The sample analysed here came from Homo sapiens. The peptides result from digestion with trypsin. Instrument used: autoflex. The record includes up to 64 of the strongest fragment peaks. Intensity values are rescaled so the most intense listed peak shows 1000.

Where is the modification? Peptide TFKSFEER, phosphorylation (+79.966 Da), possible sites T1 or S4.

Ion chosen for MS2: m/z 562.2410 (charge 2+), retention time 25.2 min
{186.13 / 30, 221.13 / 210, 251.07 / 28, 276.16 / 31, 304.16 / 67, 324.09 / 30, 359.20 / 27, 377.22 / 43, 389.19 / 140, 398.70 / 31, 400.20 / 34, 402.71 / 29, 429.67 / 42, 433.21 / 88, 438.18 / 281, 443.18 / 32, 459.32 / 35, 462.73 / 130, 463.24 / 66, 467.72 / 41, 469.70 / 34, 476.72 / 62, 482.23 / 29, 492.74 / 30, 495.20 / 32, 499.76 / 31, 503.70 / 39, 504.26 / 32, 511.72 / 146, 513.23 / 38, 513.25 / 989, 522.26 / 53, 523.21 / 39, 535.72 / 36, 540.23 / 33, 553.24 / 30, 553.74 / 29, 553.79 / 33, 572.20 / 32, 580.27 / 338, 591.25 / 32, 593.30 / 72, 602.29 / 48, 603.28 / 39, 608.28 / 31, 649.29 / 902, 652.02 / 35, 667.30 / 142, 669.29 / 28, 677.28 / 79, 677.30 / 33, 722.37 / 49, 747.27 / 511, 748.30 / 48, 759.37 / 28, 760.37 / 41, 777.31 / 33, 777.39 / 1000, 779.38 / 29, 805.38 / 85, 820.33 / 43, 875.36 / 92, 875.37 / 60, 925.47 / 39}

The site that agrees with y6++ at 438.18, y7++ at 511.72 and y5 at 747.27 is S4 and not T1. TFKS(ph)FEER, with S4 as the site.

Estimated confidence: 0.99
Labelled peaks:
- a2, 221.13
- y2, 304.16
- b3-H2O, 359.20
- b3, 377.22
- y6-H3PO4++, 389.19
- y6-NH3++, 429.67
- y3, 433.21
- y6++, 438.18
- y7-H3PO4++, 462.73
- y7++, 511.72
- precursor-H3PO4++, 513.25
- precursor-H2O++, 553.24
- y4, 580.27
- b5-H3PO4, 593.30
- y5-H3PO4, 649.29
- y5, 747.27
- y6-H3PO4, 777.39
- b6, 820.33
- y6, 875.37